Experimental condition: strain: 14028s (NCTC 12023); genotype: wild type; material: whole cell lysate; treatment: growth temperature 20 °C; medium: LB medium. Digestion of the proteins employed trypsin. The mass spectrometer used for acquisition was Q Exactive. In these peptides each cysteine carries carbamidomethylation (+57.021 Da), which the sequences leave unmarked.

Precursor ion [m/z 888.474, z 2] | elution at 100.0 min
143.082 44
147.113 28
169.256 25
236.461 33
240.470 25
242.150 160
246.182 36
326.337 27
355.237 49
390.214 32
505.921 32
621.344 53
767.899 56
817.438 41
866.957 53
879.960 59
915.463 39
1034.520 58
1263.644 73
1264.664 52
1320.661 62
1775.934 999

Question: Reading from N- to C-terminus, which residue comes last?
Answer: Residue: lysine (K).

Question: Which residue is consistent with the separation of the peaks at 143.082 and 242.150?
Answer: The separation is 99.068, consistent with valine (V) at residue mass 99.068.

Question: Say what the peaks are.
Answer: 147.113: y1+ +K | 246.182: y2+ +V | 621.344: y5+ +PMF | 1263.644: y11+ | 1320.661: y12+ +G | 767.899: y14++ +LT | 817.438: y15++ +V | 143.082: b1+ +(+43.01)-V | 242.150: b2+ +V | 355.237: b3+ +L | 879.960: precursor-NH3++ | 1775.934: precursor+

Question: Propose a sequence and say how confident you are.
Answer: (+43.01)-VVLTGPSKDNTPMFVK (prob. 0.85); alternatively something else (prob. 0.15)

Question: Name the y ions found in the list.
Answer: y1, y2, y5, y11, y12, y14 and y15.

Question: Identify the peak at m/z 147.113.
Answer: The signal at m/z 147.113 is annotated y1+: the last residue (K), charge 1+.